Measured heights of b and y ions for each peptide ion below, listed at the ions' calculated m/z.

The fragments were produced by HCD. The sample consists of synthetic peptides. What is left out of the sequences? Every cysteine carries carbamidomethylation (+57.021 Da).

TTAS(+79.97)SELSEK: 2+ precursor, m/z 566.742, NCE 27
'1031.429': 15.0 [y9]
'930.382': 73.0 [y8]
'859.344': 44.0 [y7]
'692.346': 26.0 [y6]
'605.314': 16.0 [y5]
'516.218': 35.0 [y9^2]
'476.271': 38.0 [y4]
'363.187': 44.0 [y3]
'276.155': 9.0 [y2]
'203.103': 100.0 [b2]
'147.113': 41.0 [y1]

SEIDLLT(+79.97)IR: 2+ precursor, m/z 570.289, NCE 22
'923.496': 60.0 [y7]
'810.412': 92.0 [y6]
'695.385': 26.0 [y5]
'671.361': 10.0 [b6]
'582.301': 38.0 [y4]
'558.277': 29.0 [b5]
'469.217': 34.0 [y3]
'462.252': 47.0 [y7^2]
'445.193': 22.0 [b4]
'330.166': 25.0 [b3]
'288.203': 14.0 [y2]
'217.082': 100.0 [b2]
'175.119': 19.0 [y1]

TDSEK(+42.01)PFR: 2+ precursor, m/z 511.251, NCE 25
'920.447': 13.0 [y7]
'847.383': 1.0 [b7]
'805.420': 100.0 [y6]
'718.388': 24.0 [y5]
'603.262': 12.0 [b5]
'589.346': 49.0 [y4]
'460.727': 5.0 [y7^2]
'433.157': 6.0 [b4]
'419.240': 94.0 [y3]
'403.214': 42.0 [y6^2]
'359.698': 2.0 [y5^2]
'322.187': 3.0 [y2]
'304.114': 10.0 [b3]
'295.176': 6.0 [y4^2]
'217.082': 65.0 [b2]
'175.119': 10.0 [y1]

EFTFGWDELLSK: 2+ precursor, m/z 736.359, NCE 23
'1238.573': 3.0 [b10]
'1195.599': 37.0 [y10]
'1125.489': 2.0 [b9]
'1094.552': 41.0 [y9]
'947.483': 100.0 [y8]
'890.462': 32.0 [y7]
'768.335': 3.0 [b6]
'704.383': 46.0 [y6]
'671.838': 6.0 [y11^2]
'598.303': 33.0 [y10^2]
'589.356': 5.0 [y5]
'582.256': 4.0 [b5]
'547.779': 19.0 [y9^2]
'525.234': 4.0 [b4]
'460.313': 8.0 [y4]
'378.166': 24.0 [b3]
'347.229': 17.0 [y3]
'277.118': 29.0 [b2]
'234.145': 36.0 [y2]
'147.113': 8.0 [y1]

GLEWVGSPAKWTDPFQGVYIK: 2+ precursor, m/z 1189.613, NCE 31
'1892.990': 5.0 [y17]
'1793.922': 19.0 [y16]
'1671.817': 3.0 [b15]
'1649.869': 22.0 [y14]
'1481.779': 7.0 [y12]
'1427.695': 42.0 [b13]
'1312.668': 5.0 [b12]
'1211.621': 6.0 [b11]
'1167.604': 19.0 [y10]
'1104.560': 6.0 [y19^2]
'1066.557': 10.0 [y9]
'1040.039': 11.0 [y18^2]
'978.486': 7.0 [b18^2]
'951.530': 100.0 [y8]
'946.999': 7.0 [y17^2]
'928.952': 17.0 [b17^2]
'900.441': 4.0 [b16^2]
'897.446': 8.0 [b9]
'868.954': 5.0 [y15^2]
'825.438': 8.0 [y14^2]
'729.357': 12.0 [b7]
'707.409': 8.0 [y6]
'585.303': 14.0 [b5]
'579.350': 18.0 [y5]
'522.329': 6.0 [y4]
'486.235': 24.0 [b4]
'423.260': 34.0 [y3]
'300.155': 30.0 [b3]
'260.197': 15.0 [y2]
'171.113': 18.0 [b2]
'147.113': 15.0 [y1]

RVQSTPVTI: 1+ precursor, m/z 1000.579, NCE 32
'869.484': 77.0 [b8]
'768.436': 26.0 [b7]
'669.368': 8.0 [b6]
'572.315': 100.0 [b5]
'471.267': 40.0 [b4]
'429.271': 96.0 [y4]
'384.235': 27.0 [b3]
'256.177': 15.0 [b2]
'233.150': 26.0 [y2]

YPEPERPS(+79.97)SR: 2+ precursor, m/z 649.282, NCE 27
'1037.441': 19.0 [y8]
'908.399': 95.0 [y7]
'772.362': 25.0 [b6]
'682.303': 11.0 [y5]
'616.261': 17.0 [b5]
'567.751': 100.0 [y9^2]
'519.224': 27.0 [y8^2]
'454.703': 46.0 [y7^2]
'390.166': 49.0 [b3]
'262.151': 55.0 [y2]
'261.123': 20.0 [b2]
'175.119': 19.0 [y1]

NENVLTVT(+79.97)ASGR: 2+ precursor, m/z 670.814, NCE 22
'1097.535': 37.0 [y10]
'983.492': 18.0 [y9]
'884.424': 100.0 [y8]
'771.340': 74.0 [y7]
'613.792': 10.0 [y11^2]
'571.224': 21.0 [y5]
'570.288': 24.0 [b5]
'549.271': 65.0 [y10^2]
'457.204': 59.0 [b4]
'390.210': 11.0 [y4]
'358.136': 31.0 [b3]
'319.172': 7.0 [y3]
'244.093': 40.0 [b2]
'232.140': 7.0 [y2]

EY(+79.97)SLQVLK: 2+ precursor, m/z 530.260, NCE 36
'930.470': 7.0 [y7]
'800.323': 1.0 [b6]
'701.254': 5.0 [b5]
'687.440': 30.0 [y6]
'600.408': 14.0 [y5]
'573.196': 8.0 [b4]
'487.324': 23.0 [y4]
'460.112': 7.0 [b3]
'373.080': 10.0 [b2]
'359.265': 44.0 [y3]
'260.197': 98.0 [y2]
'147.113': 100.0 [y1]

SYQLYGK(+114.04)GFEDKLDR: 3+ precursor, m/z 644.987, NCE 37
'1441.707': 6.0 [y11]
'1278.644': 21.0 [y10]
'1221.622': 7.0 [y9]
'979.484': 100.0 [y8]
'923.460': 8.0 [y14^2]
'922.463': 22.0 [y7]
'777.899': 7.0 [y12^2]
'775.394': 29.0 [y6]
'721.357': 24.0 [y11^2]
'646.352': 25.0 [y5]
'639.826': 33.0 [y10^2]
'611.315': 29.0 [y9^2]
'531.325': 44.0 [y4]
'492.245': 6.0 [b4]
'490.246': 12.0 [y8^2]
'403.230': 22.0 [y3]
'379.161': 18.0 [b3]
'323.680': 3.0 [y5^2]
'290.146': 13.0 [y2]
'251.103': 23.0 [b2]
'175.119': 49.0 [y1]

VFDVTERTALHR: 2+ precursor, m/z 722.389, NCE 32
'1269.659': 27.0 [b11]
'1132.600': 15.0 [b10]
'1019.516': 4.0 [b9]
'948.479': 5.0 [b8]
'672.855': 4.0 [y11^2]
'635.333': 4.0 [b11^2]
'599.320': 10.0 [y10^2]
'597.347': 12.0 [y5]
'541.807': 100.0 [y9^2]
'492.273': 3.0 [y8^2]
'377.228': 24.0 [y6^2]
'362.171': 22.0 [b3]
'312.178': 9.0 [y2]
'247.144': 7.0 [b2]
'175.119': 84.0 [y1]

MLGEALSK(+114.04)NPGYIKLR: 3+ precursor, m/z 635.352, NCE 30
'1289.732': 9.0 [y10]
'1202.700': 7.0 [y9]
'960.562': 5.0 [y8]
'887.005': 15.0 [y15^2]
'846.520': 5.0 [y7]
'830.462': 100.0 [y14^2]
'801.952': 10.0 [y13^2]
'737.430': 34.0 [y12^2]
'701.912': 21.0 [y11^2]
'645.370': 27.0 [y10^2]
'601.854': 14.0 [y9^2]
'529.382': 1.0 [y4]
'502.233': 1.0 [b5]
'431.196': 3.0 [b4]
'423.763': 2.0 [y7^2]
'416.298': 5.0 [y3]
'302.153': 10.0 [b3]
'288.203': 1.0 [y2]
'245.132': 27.0 [b2]
'175.119': 1.0 [y1]

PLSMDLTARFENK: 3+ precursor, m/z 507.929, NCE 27
'1093.564': 3.0 [y9]
'978.537': 1.0 [y8]
'865.453': 4.0 [y7]
'764.405': 3.0 [y6]
'712.864': 35.0 [y12^2]
'688.337': 2.0 [b12^2]
'657.328': 23.0 [b6]
'656.322': 100.0 [y11^2]
'631.316': 5.0 [b11^2]
'612.806': 9.0 [y10^2]
'547.285': 6.0 [y9^2]
'544.244': 5.0 [b5]
'537.267': 1.0 [y4]
'493.260': 1.0 [b9^2]
'489.772': 11.0 [y8^2]
'298.176': 4.0 [b3]
'261.156': 11.0 [y2]
'211.144': 17.0 [b2]
'147.113': 4.0 [y1]

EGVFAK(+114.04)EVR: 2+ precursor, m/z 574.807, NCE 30
'1019.563': 4.0 [y8]
'962.542': 4.0 [y7]
'863.473': 100.0 [y6]
'746.383': 4.0 [b6]
'716.405': 87.0 [y5]
'645.368': 50.0 [y4]
'510.285': 3.0 [y8^2]
'481.775': 7.0 [y7^2]
'432.240': 40.0 [y6^2]
'403.230': 24.0 [y3]
'358.706': 7.0 [y5^2]
'323.188': 2.0 [y4^2]
'286.140': 20.0 [b3]
'274.187': 21.0 [y2]
'187.071': 38.0 [b2]
'175.119': 24.0 [y1]